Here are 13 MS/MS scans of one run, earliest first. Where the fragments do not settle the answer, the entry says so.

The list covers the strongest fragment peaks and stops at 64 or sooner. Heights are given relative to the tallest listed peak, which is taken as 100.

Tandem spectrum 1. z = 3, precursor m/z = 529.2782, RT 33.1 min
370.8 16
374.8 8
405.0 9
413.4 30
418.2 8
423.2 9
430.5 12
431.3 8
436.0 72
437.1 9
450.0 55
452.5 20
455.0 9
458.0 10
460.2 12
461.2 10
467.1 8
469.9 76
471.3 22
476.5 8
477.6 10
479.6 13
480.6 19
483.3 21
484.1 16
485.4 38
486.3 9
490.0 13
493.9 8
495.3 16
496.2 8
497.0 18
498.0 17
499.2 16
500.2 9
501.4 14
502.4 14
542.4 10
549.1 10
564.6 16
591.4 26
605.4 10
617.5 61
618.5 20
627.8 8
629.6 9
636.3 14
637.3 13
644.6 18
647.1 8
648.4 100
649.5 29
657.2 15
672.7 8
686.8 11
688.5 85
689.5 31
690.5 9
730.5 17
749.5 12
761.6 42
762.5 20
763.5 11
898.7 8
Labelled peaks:
  413.4 y8^2+
  450.0 b7^2+
  469.9 y9^2+
  476.5 b8-H2O^2+
  485.4 b8^2+
  617.5 y6
  618.5 y6 M+1
  648.4 b5
  649.5 b5 M+1
  657.2 b12^2+
  688.5 y7
  689.5 y7 M+1
  761.6 b6
  762.5 b6 M+1
  898.7 b7
Call: NVRYDLHASGAQVR, fairly confident

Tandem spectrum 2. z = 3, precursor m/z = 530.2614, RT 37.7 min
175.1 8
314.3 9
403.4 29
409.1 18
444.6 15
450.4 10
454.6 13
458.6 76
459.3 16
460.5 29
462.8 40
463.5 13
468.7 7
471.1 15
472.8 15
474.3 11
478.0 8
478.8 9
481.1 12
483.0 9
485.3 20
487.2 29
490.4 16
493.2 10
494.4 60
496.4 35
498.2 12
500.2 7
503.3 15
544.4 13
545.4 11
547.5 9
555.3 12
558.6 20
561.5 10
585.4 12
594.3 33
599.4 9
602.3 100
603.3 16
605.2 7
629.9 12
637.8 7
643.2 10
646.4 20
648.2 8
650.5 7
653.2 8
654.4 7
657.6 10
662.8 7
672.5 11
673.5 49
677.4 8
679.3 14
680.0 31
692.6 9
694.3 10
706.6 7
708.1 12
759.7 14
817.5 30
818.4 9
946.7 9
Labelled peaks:
  175.1 y1
  403.4 y3
  409.1 b8^2+
  458.6 b9^2+
  468.7 y9^2+
  474.3 y4
  494.4 b10^2+
  558.6 b12^2+
  594.3 b13^2+
  602.3 y6
  603.3 y6 M+1
  673.5 y7
  708.1 b15^2+
  817.5 b8
  818.4 b8 M+1
Call: HTATADGYVAGAAVER, confident

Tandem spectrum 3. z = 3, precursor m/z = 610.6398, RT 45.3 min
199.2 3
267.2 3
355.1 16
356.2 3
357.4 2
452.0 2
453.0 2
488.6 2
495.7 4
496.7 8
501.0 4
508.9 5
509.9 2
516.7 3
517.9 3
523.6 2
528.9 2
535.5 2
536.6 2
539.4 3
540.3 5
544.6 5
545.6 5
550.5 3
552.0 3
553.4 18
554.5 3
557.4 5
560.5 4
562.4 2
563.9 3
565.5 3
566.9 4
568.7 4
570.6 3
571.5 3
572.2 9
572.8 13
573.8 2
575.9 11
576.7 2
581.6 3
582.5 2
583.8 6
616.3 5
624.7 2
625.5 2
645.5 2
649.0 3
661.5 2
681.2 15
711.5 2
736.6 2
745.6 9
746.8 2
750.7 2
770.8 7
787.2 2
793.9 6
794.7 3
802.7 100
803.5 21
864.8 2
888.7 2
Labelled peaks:
  199.2 a2
  553.4 b10-H2O^2+
  681.2 y11^2+
  711.5 b6
  745.6 y12^2+
  802.7 y13^2+
Call: LINELQEGPEEM(ox)QKR, fairly confident

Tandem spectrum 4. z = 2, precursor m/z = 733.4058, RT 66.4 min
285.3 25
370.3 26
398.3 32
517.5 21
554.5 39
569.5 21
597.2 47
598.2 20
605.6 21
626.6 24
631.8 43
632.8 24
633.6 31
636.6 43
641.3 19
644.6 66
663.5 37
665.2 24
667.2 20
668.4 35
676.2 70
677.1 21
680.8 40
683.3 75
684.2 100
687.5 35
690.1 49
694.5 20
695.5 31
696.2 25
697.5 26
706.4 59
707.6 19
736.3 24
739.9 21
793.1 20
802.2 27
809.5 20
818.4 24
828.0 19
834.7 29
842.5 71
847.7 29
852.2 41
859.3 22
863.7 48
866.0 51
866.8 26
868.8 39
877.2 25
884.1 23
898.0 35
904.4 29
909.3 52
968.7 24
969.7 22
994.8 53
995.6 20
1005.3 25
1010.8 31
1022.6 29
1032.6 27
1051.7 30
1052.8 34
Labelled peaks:
  285.3 b3
  370.3 a4
  398.3 b4
  517.5 y4
Call: IGNLGPWNPSRVR, fairly confident

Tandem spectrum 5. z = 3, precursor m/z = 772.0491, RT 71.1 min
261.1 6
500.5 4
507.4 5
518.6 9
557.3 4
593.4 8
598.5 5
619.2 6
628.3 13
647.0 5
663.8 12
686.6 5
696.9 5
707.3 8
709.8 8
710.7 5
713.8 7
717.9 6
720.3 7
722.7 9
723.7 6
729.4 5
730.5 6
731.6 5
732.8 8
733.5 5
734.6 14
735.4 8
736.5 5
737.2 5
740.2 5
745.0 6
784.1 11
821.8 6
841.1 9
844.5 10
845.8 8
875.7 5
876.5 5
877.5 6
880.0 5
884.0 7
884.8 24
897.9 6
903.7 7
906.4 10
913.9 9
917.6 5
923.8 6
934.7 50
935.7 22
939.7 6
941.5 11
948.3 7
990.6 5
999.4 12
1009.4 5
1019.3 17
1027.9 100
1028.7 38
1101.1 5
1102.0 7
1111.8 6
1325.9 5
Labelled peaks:
  261.1 b2
  557.3 y5
  628.3 y6
  663.8 y13^2+
  734.6 y21^3+
  784.1 y15^2+
  844.5 y8
  876.5 b8
  884.0 y17^2+
  934.7 y18^2+
  999.4 y19^2+
  1027.9 y20^2+
  1101.1 y21^2+
Call: IM(ox)GETSIQIASDHASEAATLPR, confident

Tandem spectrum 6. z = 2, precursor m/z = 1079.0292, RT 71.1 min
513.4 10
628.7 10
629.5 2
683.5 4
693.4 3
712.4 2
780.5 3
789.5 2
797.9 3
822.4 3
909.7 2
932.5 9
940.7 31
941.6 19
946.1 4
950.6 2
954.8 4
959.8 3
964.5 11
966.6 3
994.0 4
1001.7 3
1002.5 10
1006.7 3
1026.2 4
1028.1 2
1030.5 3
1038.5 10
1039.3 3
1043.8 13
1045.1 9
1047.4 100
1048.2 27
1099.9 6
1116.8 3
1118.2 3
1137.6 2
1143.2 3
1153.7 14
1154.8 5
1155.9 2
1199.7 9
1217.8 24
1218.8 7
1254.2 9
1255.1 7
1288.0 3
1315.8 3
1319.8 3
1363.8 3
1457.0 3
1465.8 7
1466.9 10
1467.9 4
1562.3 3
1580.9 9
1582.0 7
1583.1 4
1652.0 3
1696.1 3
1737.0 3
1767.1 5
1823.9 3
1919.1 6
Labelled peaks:
  712.4 b6
  789.5 y7-H2O
  940.7 b8
  941.6 b8 M+1
  1199.7 y11-H2O
  1217.8 y11
  1218.8 y11 M+1
  1315.8 y12-NH3
  1465.8 b13
  1580.9 b14
  1582.0 b14 M+1
  1767.1 b16-H2O
Call: LREALEIDSPEPDDGM(ox)VVR, tentative

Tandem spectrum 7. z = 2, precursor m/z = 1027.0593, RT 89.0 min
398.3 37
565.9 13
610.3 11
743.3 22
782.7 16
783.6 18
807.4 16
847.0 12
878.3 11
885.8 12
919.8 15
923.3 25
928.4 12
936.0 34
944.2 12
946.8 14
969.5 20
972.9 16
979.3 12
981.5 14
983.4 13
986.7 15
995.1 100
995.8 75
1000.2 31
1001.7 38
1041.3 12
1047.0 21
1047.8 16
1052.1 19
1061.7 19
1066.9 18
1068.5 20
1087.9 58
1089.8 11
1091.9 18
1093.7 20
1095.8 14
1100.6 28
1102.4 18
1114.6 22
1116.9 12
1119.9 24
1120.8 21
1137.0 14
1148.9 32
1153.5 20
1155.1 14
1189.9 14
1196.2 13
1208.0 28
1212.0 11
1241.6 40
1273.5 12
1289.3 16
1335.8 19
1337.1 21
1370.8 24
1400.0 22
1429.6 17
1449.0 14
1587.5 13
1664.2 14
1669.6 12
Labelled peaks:
  398.3 y4
  782.7 y8
  1137.0 y11
  1208.0 y12
  1335.8 y13
  1370.8 b12
  1449.0 y14
  1664.2 y16
Call: NQM(ox)QSLKALQLVEGVPGPK, fairly confident

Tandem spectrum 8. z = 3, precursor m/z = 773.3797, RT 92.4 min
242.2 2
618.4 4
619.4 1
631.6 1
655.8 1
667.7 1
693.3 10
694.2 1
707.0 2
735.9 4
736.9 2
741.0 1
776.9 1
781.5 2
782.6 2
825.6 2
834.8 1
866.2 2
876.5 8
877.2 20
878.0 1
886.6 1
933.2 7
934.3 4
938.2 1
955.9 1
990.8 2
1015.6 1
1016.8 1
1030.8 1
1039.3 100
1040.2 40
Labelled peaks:
  242.2 b2
  618.4 y5
  619.4 y5 M+1
  693.3 y17^3+
  735.9 y18^3+
  876.5 y14^2+
  933.2 y15^2+
  990.8 y16^2+
  1039.3 y17^2+
Call: LKPDIPEDTYMSFYPMSKR, fairly confident

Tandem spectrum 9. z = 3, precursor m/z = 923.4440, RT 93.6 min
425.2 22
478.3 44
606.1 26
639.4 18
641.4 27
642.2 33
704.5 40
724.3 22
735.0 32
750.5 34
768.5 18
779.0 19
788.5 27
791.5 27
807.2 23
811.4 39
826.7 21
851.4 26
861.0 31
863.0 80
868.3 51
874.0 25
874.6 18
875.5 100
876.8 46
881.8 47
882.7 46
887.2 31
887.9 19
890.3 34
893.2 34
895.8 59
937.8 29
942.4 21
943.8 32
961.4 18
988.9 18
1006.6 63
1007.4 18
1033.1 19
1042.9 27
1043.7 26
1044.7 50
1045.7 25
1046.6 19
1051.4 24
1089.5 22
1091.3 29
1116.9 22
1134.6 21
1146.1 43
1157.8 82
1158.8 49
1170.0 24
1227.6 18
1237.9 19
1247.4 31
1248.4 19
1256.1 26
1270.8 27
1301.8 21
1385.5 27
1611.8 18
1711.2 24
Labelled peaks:
  478.3 y4
  641.4 y5
  704.5 b6
  788.5 y6
  863.0 y14^2+
  875.5 y7
  881.8 b15^2+
  1006.6 y8
  1033.1 y17^2+
  1044.7 b9
  1045.7 b9 M+1
  1089.5 y18^2+
  1146.1 b19^2+
  1157.8 b10
  1158.8 b10 M+1
  1270.8 y10
  1611.8 y13
Call: YIEGKLKPDIPEDTYMSFYPM(ox)SK, confident

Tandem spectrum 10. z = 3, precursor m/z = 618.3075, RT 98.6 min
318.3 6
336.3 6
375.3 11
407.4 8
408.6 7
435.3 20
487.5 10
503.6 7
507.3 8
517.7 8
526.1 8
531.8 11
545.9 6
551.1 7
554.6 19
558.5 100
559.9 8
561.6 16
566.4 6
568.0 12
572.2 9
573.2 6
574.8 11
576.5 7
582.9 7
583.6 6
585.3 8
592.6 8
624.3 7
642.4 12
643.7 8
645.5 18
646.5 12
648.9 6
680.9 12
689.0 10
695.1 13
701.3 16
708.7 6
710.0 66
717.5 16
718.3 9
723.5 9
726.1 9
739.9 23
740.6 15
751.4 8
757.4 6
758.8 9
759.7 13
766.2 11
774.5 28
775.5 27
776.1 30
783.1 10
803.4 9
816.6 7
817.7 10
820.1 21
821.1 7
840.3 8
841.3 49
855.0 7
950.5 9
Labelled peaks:
  375.3 y3
  435.3 b4
  710.0 y13^2+
  739.9 b14^2+
  774.5 y14^2+
  816.6 y7
  840.3 b16^2+
Call: M(ox)SAESTSVLDRVVSAER, fairly confident

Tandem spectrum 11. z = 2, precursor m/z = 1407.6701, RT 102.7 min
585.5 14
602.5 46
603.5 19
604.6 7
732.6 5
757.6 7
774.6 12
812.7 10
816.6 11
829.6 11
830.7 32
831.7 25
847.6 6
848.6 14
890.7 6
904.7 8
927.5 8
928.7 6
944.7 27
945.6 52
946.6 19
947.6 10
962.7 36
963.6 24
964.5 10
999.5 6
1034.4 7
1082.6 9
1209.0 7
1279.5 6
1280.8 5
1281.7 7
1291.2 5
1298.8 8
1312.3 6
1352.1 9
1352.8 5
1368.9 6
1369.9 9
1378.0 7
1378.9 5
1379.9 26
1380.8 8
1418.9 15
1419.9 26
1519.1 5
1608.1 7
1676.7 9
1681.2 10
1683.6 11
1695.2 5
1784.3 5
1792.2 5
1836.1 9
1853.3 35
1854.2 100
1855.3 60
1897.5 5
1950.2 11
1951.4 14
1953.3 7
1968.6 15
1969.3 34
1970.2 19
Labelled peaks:
  585.5 y5-NH3
  602.5 y5
  603.5 y5 M+1
  732.6 b6
  757.6 y7-NH3
  774.6 y7
  829.6 b7-H2O
  847.6 b7
  944.7 b8-H2O
  945.6 b8-NH3
  946.6 b8-NH3 M+1
  962.7 b8
  963.6 b8 M+1
  1368.9 a12
  1379.9 b12-NH3
  1380.8 b12-NH3 M+1
  1418.9 y13
  1681.2 y15
  1836.1 y17-NH3
  1853.3 y17
  1950.2 y18-H2O
Call: QVRFNSDDATYVPISAFEGDNIAER, fairly confident

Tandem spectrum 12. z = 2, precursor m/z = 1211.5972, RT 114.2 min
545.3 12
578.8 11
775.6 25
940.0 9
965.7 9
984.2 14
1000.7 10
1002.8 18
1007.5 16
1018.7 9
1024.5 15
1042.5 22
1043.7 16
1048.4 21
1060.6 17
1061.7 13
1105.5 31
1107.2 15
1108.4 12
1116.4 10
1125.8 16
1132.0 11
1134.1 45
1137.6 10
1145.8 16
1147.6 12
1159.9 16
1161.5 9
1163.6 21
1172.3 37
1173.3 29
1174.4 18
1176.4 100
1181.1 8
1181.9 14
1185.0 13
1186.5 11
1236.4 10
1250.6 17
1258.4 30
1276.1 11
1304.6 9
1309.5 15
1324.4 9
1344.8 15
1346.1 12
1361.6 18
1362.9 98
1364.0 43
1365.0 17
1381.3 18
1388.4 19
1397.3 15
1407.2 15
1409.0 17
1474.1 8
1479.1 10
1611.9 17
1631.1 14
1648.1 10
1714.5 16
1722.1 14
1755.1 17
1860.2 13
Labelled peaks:
  545.3 b5
  775.6 y7
  1042.5 b9-H2O
  1060.6 b9
  1061.7 b9 M+1
  1105.5 y19^2+
  1344.8 y12-H2O
  1362.9 y12
  1364.0 y12 M+1
  1722.1 y15
Call: RGDTDRMLDLPVYDLMTSPAR, fairly confident

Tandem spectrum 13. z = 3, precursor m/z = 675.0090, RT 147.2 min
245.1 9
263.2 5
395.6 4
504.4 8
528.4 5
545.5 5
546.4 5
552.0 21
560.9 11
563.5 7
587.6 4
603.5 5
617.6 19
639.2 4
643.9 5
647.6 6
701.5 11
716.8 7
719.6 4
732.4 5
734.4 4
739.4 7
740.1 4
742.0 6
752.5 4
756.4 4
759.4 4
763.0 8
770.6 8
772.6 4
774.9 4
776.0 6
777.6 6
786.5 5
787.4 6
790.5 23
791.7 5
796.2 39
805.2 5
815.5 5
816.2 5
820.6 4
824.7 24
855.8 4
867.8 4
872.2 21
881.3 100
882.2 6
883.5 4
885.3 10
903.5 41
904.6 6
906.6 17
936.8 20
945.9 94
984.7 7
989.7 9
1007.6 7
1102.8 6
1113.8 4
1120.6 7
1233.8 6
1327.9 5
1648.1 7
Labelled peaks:
  245.1 y2-H2O
  263.2 y2
  504.4 b9^2+
  528.4 y5-H2O
  552.0 b10-H2O^2+
  560.9 b10^2+
  563.5 b5
  617.6 b11^2+
  739.4 b13^2+
  777.6 b7
  790.5 y7
  791.7 y7 M+1
  796.2 b14^2+
  815.5 b15-H2O^2+
  824.7 b15^2+
  872.2 b16-H2O^2+
  881.3 b16^2+
  903.5 y8
  904.6 y8 M+1
  906.6 b8
  936.8 b17-H2O^2+
  945.9 b17^2+
  1007.6 b9
  1120.6 b10
  1233.8 b11
Call: ALQSYTLETLLDELGIED, confident

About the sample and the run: Source organism: Haloferax volcanii. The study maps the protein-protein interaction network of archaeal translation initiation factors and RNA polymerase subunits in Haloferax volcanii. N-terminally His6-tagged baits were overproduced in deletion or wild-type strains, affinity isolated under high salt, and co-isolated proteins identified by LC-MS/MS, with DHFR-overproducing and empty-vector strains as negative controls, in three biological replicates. Nickel-chelating Sepharose affinity eluates dialyzed, trypsin digested, C18 desalted; nanoLC on 50 cm C18 column, Orbitrap Velos Pro, data-dependent CID or HCD MS/MS; Proteome Discoverer SEQUEST search. The sample: material: cytoplasmic extract, nickel affinity eluate; extract: His6-tag co-affinity isolation, tryptic digest. enzyme=trypsin. The spectra come from LTQ Orbitrap Velos, and fragmentation was by CID. Fragment m/z values are accurate only to about 0.5.